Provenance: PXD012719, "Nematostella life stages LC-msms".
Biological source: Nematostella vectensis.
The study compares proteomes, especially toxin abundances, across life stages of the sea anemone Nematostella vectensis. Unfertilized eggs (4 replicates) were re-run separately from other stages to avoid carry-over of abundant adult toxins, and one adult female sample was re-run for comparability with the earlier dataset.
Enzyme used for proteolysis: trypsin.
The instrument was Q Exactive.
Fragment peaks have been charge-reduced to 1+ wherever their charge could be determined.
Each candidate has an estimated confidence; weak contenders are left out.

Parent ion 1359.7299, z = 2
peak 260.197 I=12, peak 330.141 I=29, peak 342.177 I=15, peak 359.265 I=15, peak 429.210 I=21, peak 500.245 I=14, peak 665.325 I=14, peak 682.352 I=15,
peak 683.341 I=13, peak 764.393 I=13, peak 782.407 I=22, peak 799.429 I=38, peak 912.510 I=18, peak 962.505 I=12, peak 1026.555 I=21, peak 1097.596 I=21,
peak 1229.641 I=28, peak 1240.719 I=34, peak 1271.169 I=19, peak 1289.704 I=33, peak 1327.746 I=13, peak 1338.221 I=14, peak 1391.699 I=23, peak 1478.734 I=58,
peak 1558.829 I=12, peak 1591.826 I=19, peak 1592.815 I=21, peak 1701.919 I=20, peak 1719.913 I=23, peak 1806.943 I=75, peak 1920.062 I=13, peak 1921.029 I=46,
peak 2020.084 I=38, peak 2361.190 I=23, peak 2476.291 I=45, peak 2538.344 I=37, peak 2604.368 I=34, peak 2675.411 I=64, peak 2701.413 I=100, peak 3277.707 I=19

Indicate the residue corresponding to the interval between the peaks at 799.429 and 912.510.
With a residue mass of 113.084, leucine or isoleucine (L/I) matches the gap of 113.081.

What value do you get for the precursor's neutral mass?
Applying (m/z − 1.00728) × 2 yields 2717.445 Da.

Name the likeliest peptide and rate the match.
SNQVASLVISKLSYMAYYNNLVLK
Estimated probability: 99%

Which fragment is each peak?
1806.94 (y15), 1478.73 (y12), 799.43 (b8), 1240.72 (b12), 330.14 (b3), 1719.91 (y14), 1391.70 (y11), 782.41 (b8-NH3), 429.21 (b4), 1097.60 (y9), 1026.56 (y8), 1591.83 (y13), 912.51 (b9), 682.35 (b7-H2O), 342.18 (int. NQV), 359.27 (y3), 500.25 (b5), 1327.75 (b13), 683.34 (b7-NH3), 260.20 (y2)